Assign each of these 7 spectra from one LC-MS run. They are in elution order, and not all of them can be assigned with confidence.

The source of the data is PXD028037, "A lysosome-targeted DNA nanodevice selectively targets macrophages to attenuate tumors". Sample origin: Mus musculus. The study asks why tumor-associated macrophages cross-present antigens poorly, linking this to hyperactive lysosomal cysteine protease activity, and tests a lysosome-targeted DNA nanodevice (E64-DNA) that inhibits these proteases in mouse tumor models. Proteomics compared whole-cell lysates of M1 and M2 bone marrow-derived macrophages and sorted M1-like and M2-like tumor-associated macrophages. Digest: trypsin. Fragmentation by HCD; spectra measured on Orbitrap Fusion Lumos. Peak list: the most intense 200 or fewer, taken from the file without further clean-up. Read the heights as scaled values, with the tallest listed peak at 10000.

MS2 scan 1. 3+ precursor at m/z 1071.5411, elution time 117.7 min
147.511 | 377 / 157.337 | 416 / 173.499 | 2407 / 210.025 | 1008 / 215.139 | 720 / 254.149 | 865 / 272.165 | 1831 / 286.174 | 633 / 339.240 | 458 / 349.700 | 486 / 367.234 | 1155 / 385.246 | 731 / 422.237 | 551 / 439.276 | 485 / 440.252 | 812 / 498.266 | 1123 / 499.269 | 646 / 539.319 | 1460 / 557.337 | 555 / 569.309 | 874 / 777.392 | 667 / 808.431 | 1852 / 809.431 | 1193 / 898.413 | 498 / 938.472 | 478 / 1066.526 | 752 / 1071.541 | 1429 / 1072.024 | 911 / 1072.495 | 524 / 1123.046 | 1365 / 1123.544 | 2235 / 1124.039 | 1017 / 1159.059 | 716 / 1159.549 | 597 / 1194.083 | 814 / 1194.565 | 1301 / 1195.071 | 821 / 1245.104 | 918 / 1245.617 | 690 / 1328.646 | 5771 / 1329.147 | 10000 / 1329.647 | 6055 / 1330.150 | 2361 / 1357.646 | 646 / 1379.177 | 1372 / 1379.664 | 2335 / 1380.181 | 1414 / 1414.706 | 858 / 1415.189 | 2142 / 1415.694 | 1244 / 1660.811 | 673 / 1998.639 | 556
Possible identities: no confident match

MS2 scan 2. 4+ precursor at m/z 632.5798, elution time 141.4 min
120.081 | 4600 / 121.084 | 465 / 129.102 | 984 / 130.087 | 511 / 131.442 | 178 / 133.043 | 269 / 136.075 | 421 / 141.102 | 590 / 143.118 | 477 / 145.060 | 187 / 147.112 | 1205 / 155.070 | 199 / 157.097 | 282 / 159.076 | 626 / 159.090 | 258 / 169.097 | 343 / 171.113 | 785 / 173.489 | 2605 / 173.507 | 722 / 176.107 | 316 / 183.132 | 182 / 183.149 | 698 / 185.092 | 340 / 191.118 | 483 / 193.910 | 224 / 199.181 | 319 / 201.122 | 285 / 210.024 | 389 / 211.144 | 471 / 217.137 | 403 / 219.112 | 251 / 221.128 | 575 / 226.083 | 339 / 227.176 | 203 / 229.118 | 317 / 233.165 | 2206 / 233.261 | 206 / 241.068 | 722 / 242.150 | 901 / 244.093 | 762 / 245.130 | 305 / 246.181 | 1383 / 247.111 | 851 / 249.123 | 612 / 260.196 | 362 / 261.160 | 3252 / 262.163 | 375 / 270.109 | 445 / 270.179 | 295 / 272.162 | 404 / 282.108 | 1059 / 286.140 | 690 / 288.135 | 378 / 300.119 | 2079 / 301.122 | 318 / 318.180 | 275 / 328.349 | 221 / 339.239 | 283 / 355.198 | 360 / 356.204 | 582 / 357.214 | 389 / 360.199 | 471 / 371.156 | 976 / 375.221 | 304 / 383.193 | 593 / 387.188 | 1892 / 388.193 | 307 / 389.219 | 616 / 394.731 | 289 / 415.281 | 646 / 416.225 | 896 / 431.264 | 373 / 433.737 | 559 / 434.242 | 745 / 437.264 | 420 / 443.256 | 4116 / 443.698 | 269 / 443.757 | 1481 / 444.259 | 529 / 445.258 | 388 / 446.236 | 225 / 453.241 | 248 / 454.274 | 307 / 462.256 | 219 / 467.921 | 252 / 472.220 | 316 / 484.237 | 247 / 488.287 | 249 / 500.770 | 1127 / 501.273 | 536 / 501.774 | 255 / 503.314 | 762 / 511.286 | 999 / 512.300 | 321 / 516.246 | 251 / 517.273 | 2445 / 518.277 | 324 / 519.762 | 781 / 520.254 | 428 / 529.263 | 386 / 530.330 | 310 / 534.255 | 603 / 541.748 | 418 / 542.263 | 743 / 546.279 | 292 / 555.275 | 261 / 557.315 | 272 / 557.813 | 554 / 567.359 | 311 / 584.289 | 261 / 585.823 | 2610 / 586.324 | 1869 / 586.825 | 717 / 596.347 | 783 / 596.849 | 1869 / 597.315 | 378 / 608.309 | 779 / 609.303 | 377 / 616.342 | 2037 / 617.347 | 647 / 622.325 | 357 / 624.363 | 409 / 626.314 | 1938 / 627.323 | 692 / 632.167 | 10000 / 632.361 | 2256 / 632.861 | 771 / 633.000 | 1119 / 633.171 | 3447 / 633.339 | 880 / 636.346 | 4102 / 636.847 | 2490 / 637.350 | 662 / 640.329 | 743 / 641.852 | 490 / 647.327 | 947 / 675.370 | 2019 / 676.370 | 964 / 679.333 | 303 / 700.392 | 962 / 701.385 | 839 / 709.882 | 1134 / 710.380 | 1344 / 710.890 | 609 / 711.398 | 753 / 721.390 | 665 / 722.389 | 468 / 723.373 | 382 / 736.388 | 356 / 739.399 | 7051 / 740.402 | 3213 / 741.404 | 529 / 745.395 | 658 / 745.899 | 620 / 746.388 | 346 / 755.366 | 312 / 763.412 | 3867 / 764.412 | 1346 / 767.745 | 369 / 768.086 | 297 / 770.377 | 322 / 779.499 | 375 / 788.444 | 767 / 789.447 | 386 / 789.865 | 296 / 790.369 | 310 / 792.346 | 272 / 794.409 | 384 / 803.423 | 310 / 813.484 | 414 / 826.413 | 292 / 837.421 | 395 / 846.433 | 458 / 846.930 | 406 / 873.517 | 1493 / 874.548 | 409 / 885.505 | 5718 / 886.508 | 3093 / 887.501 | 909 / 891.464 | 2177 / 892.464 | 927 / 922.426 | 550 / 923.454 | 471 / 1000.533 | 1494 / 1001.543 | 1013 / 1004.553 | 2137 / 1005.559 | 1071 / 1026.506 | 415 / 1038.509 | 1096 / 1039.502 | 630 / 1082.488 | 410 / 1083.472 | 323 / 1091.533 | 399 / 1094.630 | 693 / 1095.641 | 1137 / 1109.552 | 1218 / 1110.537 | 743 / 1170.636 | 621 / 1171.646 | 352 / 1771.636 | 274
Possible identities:
  N(deam)GPLKDIPSDAFTGLDPLGDKEVK: 98%
Mods: deamidation on N1
Calculated monoisotopic mass: 2526.2853 Da
Mass error: +1.9 ppm
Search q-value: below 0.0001
Protein's organism: Mus musculus
Fragment ions:
- imm. F, 120.081
- imm. F 13C, 121.084
- y1-H2O, 129.102
- y1-NH3, 130.087
- internal GL-CO, 143.118
- a2, 145.060
- y1, 147.112
- internal PS-CO, 157.097
- internal TG, 159.076
- internal GL, 171.113
- internal PL-CO, 183.149
- internal PS, 185.092
- internal AF-CO, 191.118
- internal DI-CO, 201.122
- internal PL, 211.144
- internal AF, 219.112
- internal FT-CO, 221.128
- internal DI, 229.118
- y2, 246.181
- internal FT, 249.123
- b3, 270.109
- internal TGL, 272.162
- internal PSD-H2O, 282.108
- internal GLD, 286.140
- internal PSD, 300.119
- internal PSD 13C, 301.122
- internal PLK, 339.239
- a4, 355.198
- y3-H2O, 357.214
- internal PSDA, 371.156
- y3, 375.221
- b4, 383.193
- internal TGLD, 387.188
- internal TGLD 13C, 388.193
- y7++, 394.731
- y8++, 443.256
- y8++ 13C, 443.757
- y8++ 13C2, 444.259
- b9-H2O++, 453.241
- y9++, 500.770
- y9++ 13C, 501.273
- y9++ 13C2, 501.774
- y4, 503.314
- b5, 511.286
- b10++, 519.762
- b11-H2O++, 546.279
- b11++, 555.275
- y10++, 557.315
- y11++, 585.823
- y11++ 13C, 586.324
- y11++ 13C2, 586.825
- b6-H2O, 608.309
- b6, 626.314
- b6 13C, 627.323
- y12++, 636.346
- y12++ 13C, 636.847
- y12++ 13C2, 637.350
- internal PLGDKE, 640.329
- y6, 675.370
- y6 13C, 676.370
- b13++, 679.333
- y13++, 709.882
- y13++ 13C, 710.380
- b7-H2O, 721.390
- b7-H2O 13C, 722.389
- y14-H2O++, 736.388
- b7, 739.399
- b7 13C, 740.402
- b7 13C2, 741.404
- y14++, 745.395
- y14++ 13C, 745.899
- y7, 788.444
- y7 13C, 789.447
- b23+++, 794.409
- y16-H2O++, 837.421
- y16++, 846.433
- y16++ 13C, 846.930
- y8, 885.505
- y8 13C, 886.508
- y9, 1000.533
- y9 13C, 1001.543
- b10, 1038.509
- b11-H2O, 1091.533
- b11, 1109.552
- y11, 1170.636
- y11 13C, 1171.646

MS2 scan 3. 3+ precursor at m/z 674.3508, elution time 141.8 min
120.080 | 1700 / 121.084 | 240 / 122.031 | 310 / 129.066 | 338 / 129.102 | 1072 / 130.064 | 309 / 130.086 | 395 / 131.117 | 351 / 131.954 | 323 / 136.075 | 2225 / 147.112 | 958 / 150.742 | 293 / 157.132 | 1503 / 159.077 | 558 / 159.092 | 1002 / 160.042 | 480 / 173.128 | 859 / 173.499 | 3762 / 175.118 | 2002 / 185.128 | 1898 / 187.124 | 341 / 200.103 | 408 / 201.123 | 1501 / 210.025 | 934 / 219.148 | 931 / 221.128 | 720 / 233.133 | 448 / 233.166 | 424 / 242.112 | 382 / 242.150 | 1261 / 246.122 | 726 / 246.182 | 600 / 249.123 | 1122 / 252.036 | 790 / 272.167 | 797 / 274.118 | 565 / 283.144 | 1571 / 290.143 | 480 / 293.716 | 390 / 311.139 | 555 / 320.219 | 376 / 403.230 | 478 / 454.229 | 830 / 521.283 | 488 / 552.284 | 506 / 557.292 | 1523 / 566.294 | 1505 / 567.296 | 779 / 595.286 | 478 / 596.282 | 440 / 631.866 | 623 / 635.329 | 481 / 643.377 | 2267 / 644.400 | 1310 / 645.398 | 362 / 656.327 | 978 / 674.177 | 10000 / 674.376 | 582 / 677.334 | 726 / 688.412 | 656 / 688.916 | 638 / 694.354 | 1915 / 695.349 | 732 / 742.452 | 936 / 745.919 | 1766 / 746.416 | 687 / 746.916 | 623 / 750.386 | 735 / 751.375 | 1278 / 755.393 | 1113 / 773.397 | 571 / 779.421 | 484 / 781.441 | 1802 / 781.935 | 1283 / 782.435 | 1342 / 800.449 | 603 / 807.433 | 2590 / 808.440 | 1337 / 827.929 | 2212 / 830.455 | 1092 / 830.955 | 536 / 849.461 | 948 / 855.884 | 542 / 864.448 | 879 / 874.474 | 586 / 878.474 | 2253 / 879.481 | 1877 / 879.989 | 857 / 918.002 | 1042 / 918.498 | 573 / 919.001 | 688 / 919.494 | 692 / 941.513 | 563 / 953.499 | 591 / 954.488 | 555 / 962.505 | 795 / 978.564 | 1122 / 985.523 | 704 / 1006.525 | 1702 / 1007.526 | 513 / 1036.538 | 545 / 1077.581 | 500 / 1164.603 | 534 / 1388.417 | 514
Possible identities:
  LQEDLGVTSAQALQYLDR with an M+1 precursor: 99%
Mods: none
Calculated monoisotopic mass: 2019.0273 Da
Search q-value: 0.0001
Fragment ions:
- imm. Y, 136.075
- y1, 175.118
- b2, 242.150
- y2, 290.143
- y3, 403.230
- y4, 566.294
- y4 13C, 567.296
- b6, 656.327
- y5-NH3, 677.334
- y5, 694.354
- b7, 755.393
- y6, 807.433
- y6 13C, 808.440
- y7, 878.474
- y7 13C, 879.481
- y8, 1006.525
- y8 13C, 1007.526
- y9, 1077.581
- y10, 1164.603

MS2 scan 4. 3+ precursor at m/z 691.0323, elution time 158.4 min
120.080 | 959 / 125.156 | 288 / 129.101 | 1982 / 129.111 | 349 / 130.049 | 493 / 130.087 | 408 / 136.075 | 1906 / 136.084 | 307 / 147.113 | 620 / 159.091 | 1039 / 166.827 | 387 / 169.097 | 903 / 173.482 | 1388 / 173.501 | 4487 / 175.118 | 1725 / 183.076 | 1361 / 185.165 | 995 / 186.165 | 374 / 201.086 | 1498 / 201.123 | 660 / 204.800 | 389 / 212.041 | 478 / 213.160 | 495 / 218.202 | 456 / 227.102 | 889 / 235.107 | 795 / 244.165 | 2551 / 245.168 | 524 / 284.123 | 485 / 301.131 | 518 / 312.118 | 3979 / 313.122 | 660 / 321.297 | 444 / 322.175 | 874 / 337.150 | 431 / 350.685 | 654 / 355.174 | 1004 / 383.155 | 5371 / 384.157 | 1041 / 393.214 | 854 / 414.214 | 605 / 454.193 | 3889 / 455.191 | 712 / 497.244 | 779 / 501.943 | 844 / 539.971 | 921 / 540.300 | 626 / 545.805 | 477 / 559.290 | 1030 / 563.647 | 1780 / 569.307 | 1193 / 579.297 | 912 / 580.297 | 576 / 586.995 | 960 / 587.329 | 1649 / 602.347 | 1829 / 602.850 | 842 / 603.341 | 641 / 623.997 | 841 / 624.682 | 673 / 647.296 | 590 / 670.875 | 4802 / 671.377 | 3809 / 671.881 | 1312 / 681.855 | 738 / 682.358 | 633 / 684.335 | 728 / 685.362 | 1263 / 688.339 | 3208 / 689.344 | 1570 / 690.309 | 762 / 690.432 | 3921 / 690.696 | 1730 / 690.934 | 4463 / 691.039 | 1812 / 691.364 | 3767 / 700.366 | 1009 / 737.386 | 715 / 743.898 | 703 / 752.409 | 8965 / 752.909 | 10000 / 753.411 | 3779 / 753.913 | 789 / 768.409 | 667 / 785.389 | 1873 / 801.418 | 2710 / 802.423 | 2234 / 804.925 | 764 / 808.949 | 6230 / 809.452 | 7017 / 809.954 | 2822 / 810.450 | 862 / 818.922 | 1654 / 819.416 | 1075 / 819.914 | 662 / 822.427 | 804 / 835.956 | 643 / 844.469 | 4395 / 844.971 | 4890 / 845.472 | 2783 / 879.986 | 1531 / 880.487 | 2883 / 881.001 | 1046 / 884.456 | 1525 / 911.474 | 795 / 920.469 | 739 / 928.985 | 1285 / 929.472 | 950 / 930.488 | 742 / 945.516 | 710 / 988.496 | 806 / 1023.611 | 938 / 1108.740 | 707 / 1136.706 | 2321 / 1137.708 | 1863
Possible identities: no peptide assigned

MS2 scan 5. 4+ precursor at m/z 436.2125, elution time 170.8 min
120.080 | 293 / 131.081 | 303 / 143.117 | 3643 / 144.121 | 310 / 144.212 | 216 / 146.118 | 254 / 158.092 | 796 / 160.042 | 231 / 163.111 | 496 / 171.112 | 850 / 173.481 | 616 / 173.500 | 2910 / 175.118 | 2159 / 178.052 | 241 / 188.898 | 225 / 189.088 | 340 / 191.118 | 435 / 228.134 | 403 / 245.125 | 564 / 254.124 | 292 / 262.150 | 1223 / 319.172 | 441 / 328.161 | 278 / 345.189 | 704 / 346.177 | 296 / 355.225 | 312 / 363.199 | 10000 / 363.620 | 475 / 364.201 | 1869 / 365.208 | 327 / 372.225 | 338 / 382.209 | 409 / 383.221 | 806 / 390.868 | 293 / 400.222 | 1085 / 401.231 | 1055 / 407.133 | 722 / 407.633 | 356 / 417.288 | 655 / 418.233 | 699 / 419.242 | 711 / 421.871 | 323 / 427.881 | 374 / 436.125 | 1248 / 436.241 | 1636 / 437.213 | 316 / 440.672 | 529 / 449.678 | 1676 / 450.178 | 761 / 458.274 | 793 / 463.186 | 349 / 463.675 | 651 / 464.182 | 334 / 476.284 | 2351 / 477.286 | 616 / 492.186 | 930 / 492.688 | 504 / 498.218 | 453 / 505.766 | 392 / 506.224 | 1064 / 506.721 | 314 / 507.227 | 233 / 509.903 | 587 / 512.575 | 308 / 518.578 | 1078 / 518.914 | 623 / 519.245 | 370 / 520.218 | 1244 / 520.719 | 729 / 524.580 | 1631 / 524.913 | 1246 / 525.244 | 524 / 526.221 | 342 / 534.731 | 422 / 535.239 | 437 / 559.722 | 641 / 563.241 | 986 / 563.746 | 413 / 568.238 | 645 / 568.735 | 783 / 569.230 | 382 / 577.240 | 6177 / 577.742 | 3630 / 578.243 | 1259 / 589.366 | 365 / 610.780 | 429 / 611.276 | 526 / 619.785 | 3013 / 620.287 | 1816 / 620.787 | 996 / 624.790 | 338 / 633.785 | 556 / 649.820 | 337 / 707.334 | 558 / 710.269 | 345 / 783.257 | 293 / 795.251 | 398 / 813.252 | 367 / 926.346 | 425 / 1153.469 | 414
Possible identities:
  GLGTDEDSILNLLTSR and a calcium ion in place of two protons (+37.947 Da), position not fixed by the fragments: 90%
Protein's organism: Mus musculus
Fragment ions:
- a2, 143.117
- a2 13C, 144.121
- y1-NH3, 158.092
- b2, 171.112
- y1, 175.118
- b3, 228.134
- y2-NH3, 245.125
- y2, 262.150
- y3-H2O, 345.189
- y3-NH3, 346.177
- y3, 363.199
- y3 13C, 364.201
- y3 13C2, 365.208
- y4-H2O, 458.274
- y4, 476.284
- y4 13C, 477.286
- y5, 589.366
- y11++, 649.820
- y12++, 707.334
- b8-H2O, 795.251
- b8, 813.252
- b9, 926.346
- b11, 1153.469

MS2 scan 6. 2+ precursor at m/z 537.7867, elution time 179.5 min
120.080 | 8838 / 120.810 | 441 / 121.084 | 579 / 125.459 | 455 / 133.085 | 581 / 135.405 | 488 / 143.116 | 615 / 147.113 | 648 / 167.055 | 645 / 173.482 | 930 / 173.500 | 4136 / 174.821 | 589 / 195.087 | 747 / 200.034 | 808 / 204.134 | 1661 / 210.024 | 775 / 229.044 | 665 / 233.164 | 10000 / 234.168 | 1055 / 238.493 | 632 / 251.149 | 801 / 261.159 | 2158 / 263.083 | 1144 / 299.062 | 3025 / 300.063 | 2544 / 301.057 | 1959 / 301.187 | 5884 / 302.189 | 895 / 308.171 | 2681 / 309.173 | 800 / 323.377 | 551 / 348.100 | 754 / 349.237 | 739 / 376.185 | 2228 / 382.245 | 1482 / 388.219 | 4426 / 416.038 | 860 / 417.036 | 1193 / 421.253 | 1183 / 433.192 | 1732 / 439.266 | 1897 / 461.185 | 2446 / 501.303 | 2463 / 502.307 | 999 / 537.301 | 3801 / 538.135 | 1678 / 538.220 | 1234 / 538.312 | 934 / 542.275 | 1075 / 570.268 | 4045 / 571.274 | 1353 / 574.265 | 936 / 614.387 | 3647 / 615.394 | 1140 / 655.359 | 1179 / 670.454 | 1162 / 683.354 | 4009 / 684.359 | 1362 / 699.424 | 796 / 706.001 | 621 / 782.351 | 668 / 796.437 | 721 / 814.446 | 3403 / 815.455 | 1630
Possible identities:
  C(pyrocam)FGLLLSPGK: 70%
Fragment ions:
- imm. F, 120.080
- imm. F 13C, 121.084
- y1, 147.113
- y2, 204.134
- a2, 263.083
- y3, 301.187
- y3 13C, 302.189
- b3, 348.100
- y4, 388.219
- a4, 433.192
- b4, 461.185
- y5, 501.303
- y5 13C, 502.307
- b5, 574.265
- y6, 614.387
- y6 13C, 615.394

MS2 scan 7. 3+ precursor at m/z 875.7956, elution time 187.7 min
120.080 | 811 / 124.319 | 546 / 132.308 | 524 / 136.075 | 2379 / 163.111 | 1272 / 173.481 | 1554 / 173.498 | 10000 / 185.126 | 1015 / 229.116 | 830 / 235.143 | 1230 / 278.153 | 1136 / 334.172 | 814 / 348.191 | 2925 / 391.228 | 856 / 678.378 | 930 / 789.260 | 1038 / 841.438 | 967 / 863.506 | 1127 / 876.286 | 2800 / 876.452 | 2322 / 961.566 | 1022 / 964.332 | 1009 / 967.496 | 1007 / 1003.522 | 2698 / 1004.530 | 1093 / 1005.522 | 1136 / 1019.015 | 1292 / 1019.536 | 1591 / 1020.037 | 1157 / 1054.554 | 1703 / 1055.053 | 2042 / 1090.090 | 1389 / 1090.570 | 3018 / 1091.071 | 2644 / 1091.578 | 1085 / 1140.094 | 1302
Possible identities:
  LAYVAAGDLAPINAFIGGLAAQEVMK + a sodium ion in place of a proton (+21.982 Da) (site open): 40%
Fragment ions:
- imm. F, 120.080
- imm. Y, 136.075
- b2, 185.126
- y2, 278.153
- b3, 348.191
- b10, 967.496
- y10, 1003.522
- y10 13C, 1004.530
- y20++, 1019.015
- y21++, 1054.554
- y21++ 13C, 1055.053